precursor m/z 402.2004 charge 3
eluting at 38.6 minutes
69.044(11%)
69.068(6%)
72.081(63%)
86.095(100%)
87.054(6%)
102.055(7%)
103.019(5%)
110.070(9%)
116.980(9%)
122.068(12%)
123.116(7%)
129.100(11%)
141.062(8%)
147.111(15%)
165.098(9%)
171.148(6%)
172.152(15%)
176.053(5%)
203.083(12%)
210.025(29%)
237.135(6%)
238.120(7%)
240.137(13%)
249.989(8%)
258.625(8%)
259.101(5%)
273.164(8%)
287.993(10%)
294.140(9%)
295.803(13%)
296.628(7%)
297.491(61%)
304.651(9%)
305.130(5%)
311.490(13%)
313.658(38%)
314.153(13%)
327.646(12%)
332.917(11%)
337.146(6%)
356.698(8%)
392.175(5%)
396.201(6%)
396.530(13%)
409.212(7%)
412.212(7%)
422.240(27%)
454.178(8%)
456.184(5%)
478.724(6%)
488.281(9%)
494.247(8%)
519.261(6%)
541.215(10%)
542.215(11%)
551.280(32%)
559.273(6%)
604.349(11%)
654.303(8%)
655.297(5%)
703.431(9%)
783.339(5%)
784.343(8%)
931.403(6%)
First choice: SMHQGIEFQK
Posterior probability: 90%
Competing matches: none
PTMs: none | Chemical formula: C52H81N15O16S | Mass error: +7.2 ppm | Explained intensity: 28% | Cleavages seen: 5 of 9 | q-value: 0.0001 | Residues whose order the peaks leave open: M2-G5, F8-Q9
Peak identities: 86.10 = imm L/I; 102.06 = imm E; 110.07 = imm H; 129.10 = y1-H2O; 147.11 = y1; 392.18 = b7^2; 422.24 = y3; 541.22 = b5; 551.28 = y4; 559.27 = y9^2; 654.30 = b6; 783.34 = b7

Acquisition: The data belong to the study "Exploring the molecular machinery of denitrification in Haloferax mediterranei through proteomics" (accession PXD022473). The material is from Haloferax mediterranei ATCC 33500. Conditions of this sample: strain: R-4 (ATCC 33500); material: membrane fraction (detergent micelles); genotype: wild type; treatment: anaerobic with 50 mM nitrate (denitrifying); time: 6 days anaerobic incubation; medium: 20% salt water with 0.5% yeast extract; extract: Triton X-100 solubilised membrane proteins; method: reversed-phase peptide LC, positive ESI QTOF, Auto MS/MS. Digestion protease: trypsin. For these spectra the fragmentation method was CID.